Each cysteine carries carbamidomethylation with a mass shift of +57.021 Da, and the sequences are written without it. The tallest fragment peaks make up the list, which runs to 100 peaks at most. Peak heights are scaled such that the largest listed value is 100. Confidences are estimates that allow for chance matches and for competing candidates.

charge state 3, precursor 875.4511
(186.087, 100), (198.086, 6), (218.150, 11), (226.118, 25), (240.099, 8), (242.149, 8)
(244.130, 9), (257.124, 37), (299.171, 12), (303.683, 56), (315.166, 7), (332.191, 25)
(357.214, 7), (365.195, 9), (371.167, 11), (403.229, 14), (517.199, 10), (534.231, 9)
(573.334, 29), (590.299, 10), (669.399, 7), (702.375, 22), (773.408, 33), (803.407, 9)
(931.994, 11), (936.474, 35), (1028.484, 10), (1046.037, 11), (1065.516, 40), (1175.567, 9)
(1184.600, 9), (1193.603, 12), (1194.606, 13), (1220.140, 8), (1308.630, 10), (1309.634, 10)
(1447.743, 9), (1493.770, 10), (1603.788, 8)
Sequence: NAANYIDKLQALDKEYAEGLANAK picked at isotope +1
Certainty: 70%
Lower-ranked matches: NAANYIDKLQ(+0.98)ALDKEYAEGLANAK [15%]
Either deamidation, or the instrument picked a heavier isotope.
Source protein: Zinc ABC transporter substrate-binding protein AdcA (IGS65_001820, A0AAX1K462)
Residues: 176-199
Precursor neutral mass: 2623.331 Da (M+1 peak)
Assigned peaks for the first candidate:
b2 186.087
y10 1065.516
b3 257.124
y9 936.474
y8 773.408
y6 573.334
y3 332.191
y7 702.375
y4 403.229
b22-H2O(2+) 1194.606
y11 1193.603
internal-LAN 299.171
b4 371.167
y2 218.150
y12 M+1 1309.634
y12 1308.630
b5-NH3 517.199
b5 534.231
internal-DK 244.130
b11-H2O 1184.600
y15-NH3 1603.788
internal-LQ 242.149
b3-NH3 240.099
y3-NH3 315.166
internal-IDK 357.214

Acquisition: The biological material was derived from Streptococcus mutans serotype C. Experimental condition: material: cytoplasmic membrane; medium: Terleckyj defined medium; genotype: wild type. Proteolytic enzyme: trypsin. Acquired on Q Exactive HF.